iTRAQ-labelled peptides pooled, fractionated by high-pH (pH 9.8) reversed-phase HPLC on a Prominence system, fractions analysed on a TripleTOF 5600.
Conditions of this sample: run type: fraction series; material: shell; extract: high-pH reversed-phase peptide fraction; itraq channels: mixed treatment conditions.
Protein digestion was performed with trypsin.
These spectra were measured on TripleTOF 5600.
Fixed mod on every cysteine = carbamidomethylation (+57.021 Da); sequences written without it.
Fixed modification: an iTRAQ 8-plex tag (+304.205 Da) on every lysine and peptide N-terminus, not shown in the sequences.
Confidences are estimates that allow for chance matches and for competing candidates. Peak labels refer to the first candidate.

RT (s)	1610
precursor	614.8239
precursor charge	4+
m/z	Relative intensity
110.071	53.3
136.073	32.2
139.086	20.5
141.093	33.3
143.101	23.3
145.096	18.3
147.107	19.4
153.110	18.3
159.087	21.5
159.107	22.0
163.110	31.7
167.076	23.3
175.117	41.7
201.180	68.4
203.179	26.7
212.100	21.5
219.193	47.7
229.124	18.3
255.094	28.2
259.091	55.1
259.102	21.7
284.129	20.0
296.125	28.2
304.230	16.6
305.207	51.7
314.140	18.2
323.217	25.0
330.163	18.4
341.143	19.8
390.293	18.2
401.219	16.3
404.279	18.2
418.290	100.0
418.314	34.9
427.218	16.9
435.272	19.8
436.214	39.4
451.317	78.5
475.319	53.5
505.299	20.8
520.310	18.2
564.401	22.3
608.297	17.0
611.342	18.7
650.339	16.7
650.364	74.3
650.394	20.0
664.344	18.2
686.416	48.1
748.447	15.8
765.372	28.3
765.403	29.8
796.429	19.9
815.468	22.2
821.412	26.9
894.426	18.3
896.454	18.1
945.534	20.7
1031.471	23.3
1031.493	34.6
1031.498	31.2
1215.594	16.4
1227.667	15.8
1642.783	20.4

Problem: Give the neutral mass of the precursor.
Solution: The calculation (m/z − 1.00728) × 4 returns 2455.266 Da.

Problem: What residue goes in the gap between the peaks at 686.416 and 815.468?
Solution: The interval measures 129.052 and matches glutamate (E), residue mass 129.043.

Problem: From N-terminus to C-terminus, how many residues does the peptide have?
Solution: A total of 20 residues.

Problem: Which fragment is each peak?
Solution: 110.071 is Imm-H | 136.073 is Imm-Y | 175.117 is y1 | 341.143 is internal-PNE | 418.290 is b1 | 427.218 is internal-PSEL | 435.272 is internal-LAIH | 475.319 is b2 | 611.342 is internal-PSELAI | 650.364 is y6 | 686.416 is b4 | 765.403 is y7 | 815.468 is b5 | 821.412 is y15^2 | 894.426 is y8 | 1031.493 is y9 | 1215.594 is y11

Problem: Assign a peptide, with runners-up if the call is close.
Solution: IGPNEPSELAIHEN(deam)AYGLAR
Confidence: 99%
Also possible: none

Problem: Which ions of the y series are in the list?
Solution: y1, y6, y7, y8, y9, y11 and y15.

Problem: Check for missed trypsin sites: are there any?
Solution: No missed cleavages.

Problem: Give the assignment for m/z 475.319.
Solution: That peak, m/z 475.319, is b2: the first 2 residues (IG), charge 1+.